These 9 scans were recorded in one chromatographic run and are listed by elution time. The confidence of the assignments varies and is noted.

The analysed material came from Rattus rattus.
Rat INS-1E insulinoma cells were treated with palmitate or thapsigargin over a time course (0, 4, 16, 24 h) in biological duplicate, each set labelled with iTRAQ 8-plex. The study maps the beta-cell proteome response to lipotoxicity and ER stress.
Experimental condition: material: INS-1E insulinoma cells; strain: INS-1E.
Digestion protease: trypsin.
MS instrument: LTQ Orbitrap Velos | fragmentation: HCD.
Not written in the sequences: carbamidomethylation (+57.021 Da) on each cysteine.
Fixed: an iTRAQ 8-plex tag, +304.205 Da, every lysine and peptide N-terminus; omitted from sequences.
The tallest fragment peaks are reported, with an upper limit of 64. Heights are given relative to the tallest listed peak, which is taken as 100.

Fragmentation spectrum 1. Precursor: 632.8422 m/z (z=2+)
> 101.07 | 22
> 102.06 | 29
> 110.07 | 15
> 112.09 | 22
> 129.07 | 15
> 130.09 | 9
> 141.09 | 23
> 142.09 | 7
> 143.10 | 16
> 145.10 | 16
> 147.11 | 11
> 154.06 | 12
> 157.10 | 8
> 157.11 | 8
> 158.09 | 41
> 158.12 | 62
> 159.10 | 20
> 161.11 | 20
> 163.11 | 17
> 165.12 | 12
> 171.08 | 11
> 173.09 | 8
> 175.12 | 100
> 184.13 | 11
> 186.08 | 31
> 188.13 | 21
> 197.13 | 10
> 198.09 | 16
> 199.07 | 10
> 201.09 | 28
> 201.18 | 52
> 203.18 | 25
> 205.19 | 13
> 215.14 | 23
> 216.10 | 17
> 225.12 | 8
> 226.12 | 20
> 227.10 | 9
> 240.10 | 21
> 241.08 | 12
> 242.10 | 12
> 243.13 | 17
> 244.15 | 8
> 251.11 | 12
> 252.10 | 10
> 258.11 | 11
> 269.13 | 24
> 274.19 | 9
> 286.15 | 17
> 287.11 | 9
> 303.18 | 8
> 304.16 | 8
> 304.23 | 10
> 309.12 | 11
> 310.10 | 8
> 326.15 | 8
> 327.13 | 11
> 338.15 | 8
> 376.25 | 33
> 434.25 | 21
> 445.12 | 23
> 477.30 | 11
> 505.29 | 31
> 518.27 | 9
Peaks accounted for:
y1: 175.12
y2: 303.18
y4: 518.27
b1: 376.25
b2: 505.29
y1-H2O: 157.11
y1-NH3: 158.09
y2-NH3: 286.15
a2: 477.30
immonium Q: 101.07
immonium E: 102.06
immonium R-NH3: 112.09
Possible peptides: {"AEIEQSQR": "90%"}
Formula: C45[13C]7H89N16[15N]O19
Precursor error: -2.2 ppm
From protein: Ras-related protein Rab-28 (Rab28, P51158)
Measured neutral mass: 1263.670 Da
Stretches of unproven order: I3-E4, Q5-S6

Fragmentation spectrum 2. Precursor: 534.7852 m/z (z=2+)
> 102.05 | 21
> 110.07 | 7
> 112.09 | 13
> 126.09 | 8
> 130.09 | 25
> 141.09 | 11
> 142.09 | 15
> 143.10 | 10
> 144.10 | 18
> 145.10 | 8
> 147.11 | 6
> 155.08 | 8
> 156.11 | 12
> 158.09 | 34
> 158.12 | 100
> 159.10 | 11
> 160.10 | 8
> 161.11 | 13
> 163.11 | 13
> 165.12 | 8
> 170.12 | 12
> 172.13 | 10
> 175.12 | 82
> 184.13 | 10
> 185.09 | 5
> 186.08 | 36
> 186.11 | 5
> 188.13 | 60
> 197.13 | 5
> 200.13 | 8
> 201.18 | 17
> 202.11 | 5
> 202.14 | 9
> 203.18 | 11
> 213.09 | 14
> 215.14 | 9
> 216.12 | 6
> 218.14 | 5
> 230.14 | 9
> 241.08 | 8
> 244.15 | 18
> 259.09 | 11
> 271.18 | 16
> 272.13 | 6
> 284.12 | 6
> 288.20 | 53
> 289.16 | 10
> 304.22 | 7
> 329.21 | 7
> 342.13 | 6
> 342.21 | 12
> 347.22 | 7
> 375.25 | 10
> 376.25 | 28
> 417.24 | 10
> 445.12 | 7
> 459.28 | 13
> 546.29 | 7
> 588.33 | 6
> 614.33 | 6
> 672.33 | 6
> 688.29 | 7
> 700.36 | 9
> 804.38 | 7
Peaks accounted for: -
Possible peptides: unassigned
Measured neutral mass: 1067.556 Da

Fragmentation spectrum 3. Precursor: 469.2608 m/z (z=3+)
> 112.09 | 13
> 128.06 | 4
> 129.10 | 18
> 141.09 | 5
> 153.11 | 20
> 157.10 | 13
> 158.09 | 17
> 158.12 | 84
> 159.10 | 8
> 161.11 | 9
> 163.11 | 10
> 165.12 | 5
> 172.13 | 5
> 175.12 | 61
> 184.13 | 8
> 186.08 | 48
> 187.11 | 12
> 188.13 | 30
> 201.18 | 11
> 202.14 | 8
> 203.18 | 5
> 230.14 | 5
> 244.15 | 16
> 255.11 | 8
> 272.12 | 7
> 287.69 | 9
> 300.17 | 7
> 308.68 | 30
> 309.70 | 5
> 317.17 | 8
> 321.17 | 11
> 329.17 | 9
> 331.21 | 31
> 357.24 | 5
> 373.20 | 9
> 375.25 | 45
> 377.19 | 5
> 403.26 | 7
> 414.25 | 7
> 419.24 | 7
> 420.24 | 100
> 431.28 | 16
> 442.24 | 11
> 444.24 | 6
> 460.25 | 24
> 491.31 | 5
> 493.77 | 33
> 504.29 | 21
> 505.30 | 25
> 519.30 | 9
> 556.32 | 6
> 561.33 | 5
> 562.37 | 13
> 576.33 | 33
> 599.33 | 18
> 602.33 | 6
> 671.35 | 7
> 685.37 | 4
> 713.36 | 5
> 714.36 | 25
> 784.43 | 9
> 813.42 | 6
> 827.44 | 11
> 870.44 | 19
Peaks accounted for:
y1: 175.12
y3: 331.21
y4: 460.25
y5++: 308.68
y8++: 444.24
y9++: 493.77
b1: 420.24
b2: 519.30
b3: 576.33
y1-NH3: 158.09
y4-H2O: 442.24
y5-NH3: 599.33
y5-NH3++: 300.17
y6-NH3: 714.36
y7-NH3: 813.42
y8-NH3: 870.44
a2: 491.31
int(VG-CO): 129.10
int(VG): 157.10
int(GVD): 272.12
immonium R-NH3: 112.09
Possible peptides: {"DVGVDREGVR": "95%"}
Formula: C51[13C]7H100N19[15N]O20
Precursor error: -1.6 ppm
From protein: Queuosine 5'-phosphate N-glycosylase/hydrolase (Qng1, A6KAK3)
Measured neutral mass: 1404.761 Da
Stretches of unproven order: V4-D5, G8-V9

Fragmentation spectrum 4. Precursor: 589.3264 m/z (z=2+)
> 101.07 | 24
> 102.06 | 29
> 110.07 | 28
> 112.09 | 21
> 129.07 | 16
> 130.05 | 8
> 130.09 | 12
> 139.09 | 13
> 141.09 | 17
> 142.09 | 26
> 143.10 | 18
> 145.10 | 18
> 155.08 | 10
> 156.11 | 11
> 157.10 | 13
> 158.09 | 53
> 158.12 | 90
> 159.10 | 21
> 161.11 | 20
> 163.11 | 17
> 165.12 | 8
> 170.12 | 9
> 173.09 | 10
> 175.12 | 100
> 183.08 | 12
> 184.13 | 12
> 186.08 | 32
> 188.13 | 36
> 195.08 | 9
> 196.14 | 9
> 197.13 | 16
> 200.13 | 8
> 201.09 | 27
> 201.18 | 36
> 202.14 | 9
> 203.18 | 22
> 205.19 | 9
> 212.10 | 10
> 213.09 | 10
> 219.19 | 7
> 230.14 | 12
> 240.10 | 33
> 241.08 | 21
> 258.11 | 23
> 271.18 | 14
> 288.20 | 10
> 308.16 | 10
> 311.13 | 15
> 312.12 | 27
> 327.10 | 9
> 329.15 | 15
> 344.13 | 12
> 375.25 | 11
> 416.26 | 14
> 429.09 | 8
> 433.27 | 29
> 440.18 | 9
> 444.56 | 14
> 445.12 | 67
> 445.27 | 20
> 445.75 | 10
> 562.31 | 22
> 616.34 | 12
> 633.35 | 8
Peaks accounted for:
y1: 175.12
y2: 288.20
y3: 416.26
y5: 616.34
b1: 433.27
b2: 562.31
b3: 633.35
y1-NH3: 158.09
y2-NH3: 271.18
int(AEQ-H2O): 311.13
int(AEQ): 329.15
immonium Q: 101.07
immonium E: 102.06
immonium R-NH3: 112.09
Possible peptides: {"QEAEQLR": "85%", "something unlisted": "15%"}
Formula: C42[13C]7H84N15[15N]O17
Precursor error: -2.0 ppm
Measured neutral mass: 1176.638 Da
Stretches of unproven order: none

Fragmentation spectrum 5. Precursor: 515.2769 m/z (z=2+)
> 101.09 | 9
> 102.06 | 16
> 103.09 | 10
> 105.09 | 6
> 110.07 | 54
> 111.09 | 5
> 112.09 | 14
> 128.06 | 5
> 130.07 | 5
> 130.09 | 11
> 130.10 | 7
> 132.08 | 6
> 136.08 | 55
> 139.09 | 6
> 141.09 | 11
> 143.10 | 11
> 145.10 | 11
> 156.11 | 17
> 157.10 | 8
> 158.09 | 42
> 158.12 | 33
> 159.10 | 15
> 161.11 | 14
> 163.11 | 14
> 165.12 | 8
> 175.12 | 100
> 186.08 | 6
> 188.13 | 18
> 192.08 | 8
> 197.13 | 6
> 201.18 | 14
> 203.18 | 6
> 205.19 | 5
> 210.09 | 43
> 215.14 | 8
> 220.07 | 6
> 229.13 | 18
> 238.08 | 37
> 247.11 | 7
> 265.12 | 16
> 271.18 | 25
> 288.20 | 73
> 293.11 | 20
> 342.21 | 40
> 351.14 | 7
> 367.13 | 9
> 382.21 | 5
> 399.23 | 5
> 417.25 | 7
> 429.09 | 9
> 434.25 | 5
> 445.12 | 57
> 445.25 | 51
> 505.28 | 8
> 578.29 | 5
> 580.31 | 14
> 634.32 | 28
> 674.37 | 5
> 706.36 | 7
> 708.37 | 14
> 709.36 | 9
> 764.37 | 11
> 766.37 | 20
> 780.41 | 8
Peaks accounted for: -
Possible peptides: no confident match
Measured neutral mass: 1028.539 Da

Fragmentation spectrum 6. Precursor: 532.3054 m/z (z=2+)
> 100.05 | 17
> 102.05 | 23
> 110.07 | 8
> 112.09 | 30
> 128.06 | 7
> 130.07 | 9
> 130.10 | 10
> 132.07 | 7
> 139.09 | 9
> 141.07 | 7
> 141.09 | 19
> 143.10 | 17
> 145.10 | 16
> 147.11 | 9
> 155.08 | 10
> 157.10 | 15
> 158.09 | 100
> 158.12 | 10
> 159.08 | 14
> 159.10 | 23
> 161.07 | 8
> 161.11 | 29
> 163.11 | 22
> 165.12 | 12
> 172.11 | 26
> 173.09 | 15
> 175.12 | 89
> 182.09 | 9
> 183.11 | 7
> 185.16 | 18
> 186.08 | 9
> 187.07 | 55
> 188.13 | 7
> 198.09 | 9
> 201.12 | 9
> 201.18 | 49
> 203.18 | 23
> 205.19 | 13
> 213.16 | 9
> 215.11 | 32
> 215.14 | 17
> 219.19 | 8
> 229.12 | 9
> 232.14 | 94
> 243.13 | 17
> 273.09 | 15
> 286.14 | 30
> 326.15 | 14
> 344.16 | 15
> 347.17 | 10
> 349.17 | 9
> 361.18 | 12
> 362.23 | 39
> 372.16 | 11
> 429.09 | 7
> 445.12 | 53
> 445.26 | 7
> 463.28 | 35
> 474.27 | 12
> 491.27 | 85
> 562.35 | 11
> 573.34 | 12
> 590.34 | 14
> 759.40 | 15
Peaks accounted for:
y1: 175.12
y2: 232.14
y3: 361.18
y4: 474.27
y5: 573.34
b1: 362.23
b2: 491.27
b3: 590.34
y1-NH3: 158.09
y2-NH3: 215.11
y3-NH3: 344.16
a2: 463.28
a3: 562.35
int(EG-CO): 159.08
int(VL-CO): 185.16
int(EG): 187.07
int(EV-CO): 201.12
int(VL): 213.16
int(LE-CO): 215.14
int(EV): 229.12
int(LE): 243.13
immonium E: 102.05
immonium R-NH3: 112.09
Possible peptides: {"GEVLEGR": "90%"}
Formula: C38[13C]7H78N13[15N]O15
Precursor error: -1.3 ppm
From protein: 2-oxoglutarate and iron-dependent oxygenase domain-containing protein 3 (Ogfod3, Q5M843)
Measured neutral mass: 1062.596 Da
Stretches of unproven order: none

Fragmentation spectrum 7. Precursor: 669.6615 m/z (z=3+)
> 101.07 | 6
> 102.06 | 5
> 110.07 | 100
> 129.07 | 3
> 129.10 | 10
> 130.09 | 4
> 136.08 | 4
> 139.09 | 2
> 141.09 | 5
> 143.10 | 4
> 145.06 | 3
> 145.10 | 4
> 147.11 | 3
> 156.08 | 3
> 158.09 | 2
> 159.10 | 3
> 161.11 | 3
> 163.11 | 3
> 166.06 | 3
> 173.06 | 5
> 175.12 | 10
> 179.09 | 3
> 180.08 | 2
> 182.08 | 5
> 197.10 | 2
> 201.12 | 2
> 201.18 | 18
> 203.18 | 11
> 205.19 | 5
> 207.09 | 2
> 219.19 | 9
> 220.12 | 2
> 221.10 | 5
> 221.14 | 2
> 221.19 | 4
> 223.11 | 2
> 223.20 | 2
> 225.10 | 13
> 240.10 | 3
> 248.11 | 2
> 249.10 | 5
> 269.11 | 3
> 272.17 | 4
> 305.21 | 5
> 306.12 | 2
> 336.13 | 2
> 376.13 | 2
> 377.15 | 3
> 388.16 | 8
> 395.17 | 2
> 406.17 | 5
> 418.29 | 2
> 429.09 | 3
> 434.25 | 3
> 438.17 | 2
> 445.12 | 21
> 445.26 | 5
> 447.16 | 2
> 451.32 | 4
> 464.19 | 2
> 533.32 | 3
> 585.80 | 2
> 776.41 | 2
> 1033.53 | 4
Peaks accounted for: -
Possible peptides: unidentified
Measured neutral mass: 2005.963 Da

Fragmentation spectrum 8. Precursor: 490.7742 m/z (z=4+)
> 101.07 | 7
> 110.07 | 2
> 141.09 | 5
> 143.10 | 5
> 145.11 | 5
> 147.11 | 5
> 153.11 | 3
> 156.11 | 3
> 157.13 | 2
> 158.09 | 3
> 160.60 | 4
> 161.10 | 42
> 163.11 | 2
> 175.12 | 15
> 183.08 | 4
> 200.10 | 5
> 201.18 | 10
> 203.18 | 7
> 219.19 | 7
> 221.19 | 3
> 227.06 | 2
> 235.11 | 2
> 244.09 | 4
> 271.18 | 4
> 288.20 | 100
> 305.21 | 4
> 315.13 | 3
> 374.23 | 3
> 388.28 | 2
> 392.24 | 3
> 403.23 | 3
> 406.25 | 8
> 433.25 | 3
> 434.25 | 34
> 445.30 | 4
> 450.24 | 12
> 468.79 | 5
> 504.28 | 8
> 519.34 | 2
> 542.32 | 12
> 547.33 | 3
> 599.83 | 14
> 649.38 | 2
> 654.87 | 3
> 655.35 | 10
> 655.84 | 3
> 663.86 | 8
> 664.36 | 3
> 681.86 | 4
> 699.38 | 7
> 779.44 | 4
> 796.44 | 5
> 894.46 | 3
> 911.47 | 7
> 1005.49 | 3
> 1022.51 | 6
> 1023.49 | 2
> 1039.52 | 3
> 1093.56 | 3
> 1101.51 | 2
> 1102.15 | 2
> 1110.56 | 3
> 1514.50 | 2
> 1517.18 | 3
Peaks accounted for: -
Possible peptides: no peptide assigned
Measured neutral mass: 1959.068 Da

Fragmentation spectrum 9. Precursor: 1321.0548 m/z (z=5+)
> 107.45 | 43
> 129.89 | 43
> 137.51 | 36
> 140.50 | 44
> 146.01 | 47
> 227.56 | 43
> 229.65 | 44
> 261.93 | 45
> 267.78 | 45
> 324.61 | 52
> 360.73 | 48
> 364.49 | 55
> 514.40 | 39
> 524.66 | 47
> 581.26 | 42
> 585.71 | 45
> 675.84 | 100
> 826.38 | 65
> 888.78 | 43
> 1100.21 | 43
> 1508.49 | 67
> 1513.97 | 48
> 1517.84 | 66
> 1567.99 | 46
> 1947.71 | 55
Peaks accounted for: -
Possible peptides: unidentified
Measured neutral mass: 6600.238 Da